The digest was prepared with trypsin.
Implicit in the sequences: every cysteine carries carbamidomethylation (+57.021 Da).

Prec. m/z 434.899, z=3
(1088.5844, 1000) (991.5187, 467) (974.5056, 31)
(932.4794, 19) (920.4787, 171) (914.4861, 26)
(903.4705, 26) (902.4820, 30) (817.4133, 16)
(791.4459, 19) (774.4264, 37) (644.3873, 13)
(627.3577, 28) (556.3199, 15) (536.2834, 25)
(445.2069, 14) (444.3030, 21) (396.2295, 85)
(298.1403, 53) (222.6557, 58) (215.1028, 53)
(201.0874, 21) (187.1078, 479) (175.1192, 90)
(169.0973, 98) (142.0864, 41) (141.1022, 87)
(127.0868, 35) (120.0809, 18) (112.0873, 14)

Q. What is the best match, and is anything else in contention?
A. DVPAEFAELRR (confidence 0.99)

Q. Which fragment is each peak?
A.
m/z 175.1192: y1 +R
m/z 444.3030: y3 +LR
m/z 222.6557: y3^2
m/z 644.3873: y5 +AE
m/z 791.4459: y6 +F
m/z 396.2295: y6^2
m/z 1088.5844: y9 +PAE
m/z 215.1028: b2 +DV
m/z 556.3199: y4-17
m/z 627.3577: y5-17
m/z 774.4264: y6-17
m/z 902.4820: y7-18
m/z 903.4705: y7-17
m/z 974.5056: y8-17
m/z 536.2834: y9-17^2
m/z 187.1078: a2
m/z 141.1022: internal-PA-28
m/z 169.0973: internal-PA
m/z 201.0874: internal-AE
m/z 298.1403: internal-PAE
m/z 445.2069: internal-PAEF
m/z 112.0873: Imm-R-17
m/z 120.0809: Imm-F

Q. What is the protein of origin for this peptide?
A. Clavaminate synthase-like protein (SMACR_05800, A0A8S8ZLS0), residues 41 to 51.

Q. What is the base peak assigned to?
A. m/z 1088.5844 is assigned as y9, that is, the last 9 residues (PAEFAELRR), charge 1+.